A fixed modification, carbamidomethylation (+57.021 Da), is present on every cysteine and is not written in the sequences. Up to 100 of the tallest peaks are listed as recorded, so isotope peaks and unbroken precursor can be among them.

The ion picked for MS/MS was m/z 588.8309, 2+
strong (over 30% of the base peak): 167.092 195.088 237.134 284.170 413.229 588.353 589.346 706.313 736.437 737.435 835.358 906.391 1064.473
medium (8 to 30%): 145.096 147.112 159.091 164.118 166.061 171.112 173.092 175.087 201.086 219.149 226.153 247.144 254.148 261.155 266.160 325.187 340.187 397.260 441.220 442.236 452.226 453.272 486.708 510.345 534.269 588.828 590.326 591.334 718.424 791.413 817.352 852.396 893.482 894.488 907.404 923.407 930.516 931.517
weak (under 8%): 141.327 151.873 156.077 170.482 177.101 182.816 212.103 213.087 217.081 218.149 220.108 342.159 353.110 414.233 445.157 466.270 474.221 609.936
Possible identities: {"VFGHPELLHK": 0.99}
Mods: none | Calculated monoisotopic mass: 1175.6451 Da | Mass error: +1.8 ppm | Explained intensity: 38% | Cleavages seen: 6 of 9 | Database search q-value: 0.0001 | Species: Bdellovibrio bacteriovorus | Stretches of unproven order: V1-F2, G3-H4, P5-E6
Peak assignments: 147.11: y(1); 219.15: a(2); 247.14: b(2); 266.16: y(2)-H2O; 284.17: y(2); 340.19: int PEL; 397.26: y(3); 413.23: a(4); 414.23: a(4) 13C; 441.22: b(4); 453.27: int PELL; 510.35: y(4); 588.83: precursor^2+; 590.33: int PELLH; 591.33: int PELLH 13C; 718.42: y(6)-H2O; 736.44: y(6); 737.44: y(6) 13C; 893.48: b(8); 930.52: y(8)

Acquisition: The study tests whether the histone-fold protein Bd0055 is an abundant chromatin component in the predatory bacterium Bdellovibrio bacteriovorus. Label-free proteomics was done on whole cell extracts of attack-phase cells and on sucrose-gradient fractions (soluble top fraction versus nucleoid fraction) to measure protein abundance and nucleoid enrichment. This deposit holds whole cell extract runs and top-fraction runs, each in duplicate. Experimental condition: organism: Bdellovibrio bacteriovorus; material: cells; extract: whole cell extract; method: Q Exactive, HCD, 120 min gradient. Digestion of the proteins employed trypsin. Fragmentation technique: HCD.